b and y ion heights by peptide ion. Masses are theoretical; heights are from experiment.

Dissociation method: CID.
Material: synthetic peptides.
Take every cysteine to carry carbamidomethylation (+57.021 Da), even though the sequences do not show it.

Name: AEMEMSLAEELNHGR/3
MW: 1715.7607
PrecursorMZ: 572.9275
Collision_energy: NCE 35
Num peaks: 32
175.119 1 y1
185.103 1 y3 2+
201.087 6 b2
232.140 1 y2
242.125 1 y4 2+
332.127 2 b3
363.188 1 y6 2+
369.199 1 y3
427.709 1 y7 2+
461.170 2 b4
463.228 1 y8 2+
483.242 1 y4
519.770 2 y9 2+
563.286 9 y10 2+
592.211 1 b5
596.326 1 y5
628.806 7 y11 2+
679.243 1 b6
693.328 20 y12 2+
725.369 1 y6
758.848 100 y13 2+
771.832 2 b14 2+
792.327 1 b7
823.369 2 y14 2+
854.411 1 y7
863.364 1 b8
925.449 1 y8
992.406 1 b9
1038.533 1 y9
1121.449 1 b10
1125.565 1 y10
1234.533 1 b11

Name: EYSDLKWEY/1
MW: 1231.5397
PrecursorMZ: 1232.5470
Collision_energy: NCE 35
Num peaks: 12
380.145 1 b3
495.172 4 b4
497.203 3 y3
608.256 34 b5
625.298 27 y4
736.351 17 b6
738.382 26 y5
853.409 5 y6
922.430 100 b7
940.441 10 y7
1051.473 97 b8
1103.504 9 y8

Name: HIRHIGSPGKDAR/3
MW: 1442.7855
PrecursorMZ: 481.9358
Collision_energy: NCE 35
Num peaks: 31
175.119 2 y1
246.156 52 y2
251.150 2 b2
272.659 1 b4 2+
273.653 1 y5 2+
322.180 7 y6 2+
329.201 2 b5 2+
357.712 2 b6 2+
361.183 1 y3
365.696 2 y7 2+
394.206 1 y8 2+
401.228 9 b7 2+
407.251 1 b3
449.754 3 b8 2+
489.278 1 y4
519.278 1 y10 2+
542.312 4 b10 2+
544.310 5 b4
546.299 3 y5
597.329 8 y11 2+
599.826 100 b11 2+
635.344 2 b12 2+
643.352 8 y6
653.871 9 y12 2+
657.394 3 b5
714.416 2 b6
730.384 1 y7
787.406 3 y8
801.448 3 b7
900.490 1 y9
955.522 1 b9

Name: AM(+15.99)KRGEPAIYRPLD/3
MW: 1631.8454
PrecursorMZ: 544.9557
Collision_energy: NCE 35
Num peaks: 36
219.080 2 b2
247.129 1 y2
252.142 1 b4 2+
280.652 1 b5 2+
332.177 1 y5 2+
344.182 6 y3
345.174 14 b6 2+
388.719 7 y6 2+
393.700 11 b7 2+
424.237 1 y7 2+
429.219 37 b8 2+
472.764 40 y8 2+
485.761 35 b9 2+
500.283 26 y4
503.276 1 b4
537.285 1 y9 2+
560.297 1 b5
565.796 1 y10 2+
567.292 5 b10 2+
643.846 5 y11 2+
645.343 15 b11 2+
663.346 100 y5
689.340 35 b6
693.869 1 b12 2+
707.894 15 y12 2+
750.411 20 b13 2+
776.430 53 y6
781.411 1 y13 2+
786.393 1 b7
847.467 14 y7
857.430 10 b8
944.520 14 y8
970.514 1 b9
1073.563 1 y9
1130.584 1 y10
1133.577 1 b10

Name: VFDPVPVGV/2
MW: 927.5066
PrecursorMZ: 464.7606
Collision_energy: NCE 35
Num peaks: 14
175.108 7 y2
247.144 1 b2
274.176 1 y3
362.171 3 b3
371.229 91 y4
459.224 1 b4
470.297 1 y5
558.292 100 b5
567.350 4 y6
655.345 3 b6
682.377 2 y7
754.413 18 b7
811.435 8 b8
829.445 1 y8

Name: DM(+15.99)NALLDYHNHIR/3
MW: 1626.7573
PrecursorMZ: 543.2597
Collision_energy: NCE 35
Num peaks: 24
175.119 1 y1
213.135 1 y3 2+
263.070 12 b2
288.203 1 y2
338.686 2 y5 2+
377.113 5 b3
420.217 24 y6 2+
425.262 1 y3
448.150 17 b4
477.731 16 y7 2+
534.273 38 y8 2+
539.305 1 y4
561.234 5 b5
590.815 71 y9 2+
626.333 28 y10 2+
674.318 10 b6
676.364 1 y5
683.355 100 y11 2+
727.330 1 b12 2+
756.872 1 y12 2+
789.345 4 b7
839.427 2 y6
954.454 1 y7
1067.538 1 y8

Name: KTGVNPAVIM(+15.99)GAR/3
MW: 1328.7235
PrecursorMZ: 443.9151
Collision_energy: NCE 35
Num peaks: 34
152.092 1 y3 2+
175.119 8 y1
193.624 1 b4 2+
230.150 1 b2
246.156 5 y2
250.645 2 b5 2+
282.152 43 y5 2+
287.171 1 b3
299.171 44 b6 2+
303.178 49 y3
331.686 36 y6 2+
334.690 94 b7 2+
367.205 1 y7 2+
384.224 49 b8 2+
386.240 33 b4
415.731 21 y8 2+
450.213 34 y4
472.753 2 y9 2+
500.283 34 b5
514.284 48 b10 2+
522.287 1 y10 2+
542.795 7 b11 2+
550.798 1 y11 2+
563.297 99 y5
578.313 12 b12 2+
597.336 1 b6
601.322 5 y12 2+
662.365 100 y6
668.373 43 b7
733.403 2 y7
767.441 25 b8
830.455 1 y8
880.525 3 b9
1027.560 1 b10

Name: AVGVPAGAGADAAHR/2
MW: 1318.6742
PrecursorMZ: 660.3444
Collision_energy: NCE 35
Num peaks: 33
228.134 5 b3
312.178 1 y2
327.203 9 b4
349.172 1 y7 2+
383.215 1 y3
384.691 1 y8 2+
413.202 1 y9 2+
424.255 1 b5
448.720 1 y10 2+
454.252 5 y4
495.293 1 b6
497.247 67 y11 2+
546.781 3 y12 2+
552.314 1 b7
569.279 2 y5
573.289 1 b14 2+
575.292 8 y13 2+
623.351 2 b8
624.826 1 y14 2+
640.316 1 y6
680.373 1 b9
697.338 8 y7
751.410 1 b10
768.375 3 y8
825.396 8 y9
866.437 2 b11
896.433 3 y10
937.474 1 b12
993.486 100 y11
1008.511 1 b13
1092.554 1 y12
1145.570 1 b14
1149.576 1 y13

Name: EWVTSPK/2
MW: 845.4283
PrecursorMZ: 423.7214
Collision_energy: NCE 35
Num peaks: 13
147.113 1 y1
244.166 7 y2
266.160 1 y5 2+
316.129 2 b2
331.198 40 y3
359.200 1 y6 2+
415.198 100 b3
432.245 43 y4
516.245 1 b4
531.314 14 y5
603.277 1 b5
700.330 1 b6
717.393 1 y6

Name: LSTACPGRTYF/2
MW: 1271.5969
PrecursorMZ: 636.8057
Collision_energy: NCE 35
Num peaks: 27
201.123 1 b2
302.171 1 b3
322.164 1 y5 2+
329.150 9 y2
370.690 1 y6 2+
373.208 6 b4
422.211 1 b8 2+
430.197 5 y3
450.705 6 y7 2+
472.735 3 b9 2+
486.224 1 y8 2+
533.239 19 b5
536.748 29 y9 2+
554.266 45 b10 2+
580.264 4 y10 2+
586.298 3 y4
630.292 1 b6
643.320 3 y5
687.313 1 b7
740.373 100 y6
843.414 13 b8
900.403 46 y7
944.462 12 b9
971.440 12 y8
1072.488 8 y9
1107.525 7 b10
1159.520 2 y10

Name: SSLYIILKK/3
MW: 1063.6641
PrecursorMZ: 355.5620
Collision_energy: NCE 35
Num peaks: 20
138.108 1 y2 2+
147.113 11 y1
175.071 16 b2
194.650 1 y3 2+
251.192 2 y4 2+
275.208 1 y2
288.155 1 b3
307.734 1 y5 2+
388.292 5 y3
389.265 20 y6 2+
445.807 100 y7 2+
451.219 1 b4
459.787 1 b8 2+
489.323 29 y8 2+
501.376 4 y4
564.303 2 b5
614.460 3 y5
677.387 1 b6
777.523 1 y6
790.471 1 b7

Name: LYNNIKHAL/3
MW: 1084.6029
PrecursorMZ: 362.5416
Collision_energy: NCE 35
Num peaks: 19
132.102 1 y1
203.139 1 y2
234.650 1 y4 2+
277.155 3 b2
291.192 1 y5 2+
340.198 1 y3
348.214 2 y6 2+
373.713 1 b6 2+
391.198 1 b3
405.235 37 y7 2+
442.243 2 b7 2+
468.293 1 y4
477.761 8 b8 2+
486.767 100 y8 2+
505.241 1 b4
581.377 1 y5
618.325 1 b5
695.420 1 y6
746.420 1 b6